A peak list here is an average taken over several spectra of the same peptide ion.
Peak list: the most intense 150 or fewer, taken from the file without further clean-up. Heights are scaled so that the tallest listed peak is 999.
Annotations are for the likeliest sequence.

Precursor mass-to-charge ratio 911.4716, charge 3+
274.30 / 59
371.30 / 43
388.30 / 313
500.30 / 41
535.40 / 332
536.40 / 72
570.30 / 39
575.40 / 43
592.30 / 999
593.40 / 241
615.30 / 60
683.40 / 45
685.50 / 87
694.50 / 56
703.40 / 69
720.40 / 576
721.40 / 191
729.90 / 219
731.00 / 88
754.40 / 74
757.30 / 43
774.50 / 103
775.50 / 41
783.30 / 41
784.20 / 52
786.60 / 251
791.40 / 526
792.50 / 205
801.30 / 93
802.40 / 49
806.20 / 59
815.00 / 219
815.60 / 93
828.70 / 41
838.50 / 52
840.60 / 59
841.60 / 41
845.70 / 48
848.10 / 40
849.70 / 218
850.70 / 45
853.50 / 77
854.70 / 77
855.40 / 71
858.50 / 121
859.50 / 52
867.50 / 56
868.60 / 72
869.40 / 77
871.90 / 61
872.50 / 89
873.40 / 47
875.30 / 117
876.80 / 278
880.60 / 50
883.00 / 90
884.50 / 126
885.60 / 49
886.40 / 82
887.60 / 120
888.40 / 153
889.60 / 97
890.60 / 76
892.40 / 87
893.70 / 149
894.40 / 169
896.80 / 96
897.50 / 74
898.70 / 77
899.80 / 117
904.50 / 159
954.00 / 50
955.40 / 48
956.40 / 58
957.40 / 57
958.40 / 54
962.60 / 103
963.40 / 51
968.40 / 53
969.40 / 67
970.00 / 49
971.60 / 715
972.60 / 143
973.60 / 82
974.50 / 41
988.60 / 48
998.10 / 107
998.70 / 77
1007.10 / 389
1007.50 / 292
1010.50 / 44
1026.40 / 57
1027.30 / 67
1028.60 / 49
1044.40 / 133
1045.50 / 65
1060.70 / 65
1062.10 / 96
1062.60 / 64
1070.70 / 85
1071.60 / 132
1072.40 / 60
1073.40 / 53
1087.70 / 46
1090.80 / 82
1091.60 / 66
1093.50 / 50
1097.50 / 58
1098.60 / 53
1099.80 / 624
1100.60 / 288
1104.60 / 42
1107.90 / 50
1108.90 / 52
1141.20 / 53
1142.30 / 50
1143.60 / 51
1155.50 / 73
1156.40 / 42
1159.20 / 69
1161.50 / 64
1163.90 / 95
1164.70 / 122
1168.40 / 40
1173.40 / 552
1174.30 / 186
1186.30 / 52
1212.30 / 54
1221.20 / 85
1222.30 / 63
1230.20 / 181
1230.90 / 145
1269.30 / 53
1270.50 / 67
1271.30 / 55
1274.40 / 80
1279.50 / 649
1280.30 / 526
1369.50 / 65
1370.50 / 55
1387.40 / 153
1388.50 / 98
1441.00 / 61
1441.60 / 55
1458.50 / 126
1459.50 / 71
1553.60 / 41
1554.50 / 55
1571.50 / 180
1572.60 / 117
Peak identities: 592.30 = y5+, 971.60 = b19++, 1279.50 = b25++, 1099.80 = b22++, 720.40 = y6+, 1173.40 = b23++ or b11+, 791.40 = y7+, 1007.10 = b20++, 535.40 = y4+, 388.30 = y3+, 786.60 = b15++, 593.40 = y5+ isotope, 729.90 = y14++ or b14++, 815.00 = b16++, 792.50 = y7+ isotope, 721.40 = y6+ isotope, 1230.20 = b24++, 904.50 = y8+, 1230.90 = y23++, 1044.40 = b10+, 858.50 = b17++, 998.10 = b20-H2O++, 962.60 = b19-H2O++, 1062.10 = b21-H2O++, 801.30 = b7+, 872.50 = b8+, 685.50 = b13-H2O++, 1221.20 = b24-H2O++, 886.40 = y8-H2O+, 1090.80 = b22-H2O++, 1155.50 = b11-H2O+, 536.40 = y4+ isotope, 1045.50 = b10+ isotope, 1161.50 = y11+, 615.30 = b6+, 274.30 = y2+, 880.60 = y17++, 802.40 = b7+ isotope, 873.40 = b8+ isotope, 1104.60 = y10+, 500.30 = b5+
Plausible peptides:
1. NGTNLDWATAETLALGSLLAQGFNVR: 0.99
Mods: none | Formula: C120H190N34O39 | Calculated monoisotopic mass: 2731.3929 Da | Explained intensity: 50% | Cleavages seen: 18 of 25 | Protein's organism: Rattus norvegicus | Order taken from the database: N1-T3, N4-L5, E11-L15

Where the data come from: Taxonomy: Rattus norvegicus. Spectra were acquired by CID fragmentation. Low-resolution MS/MS; allow 0.5 m/z on fragment masses.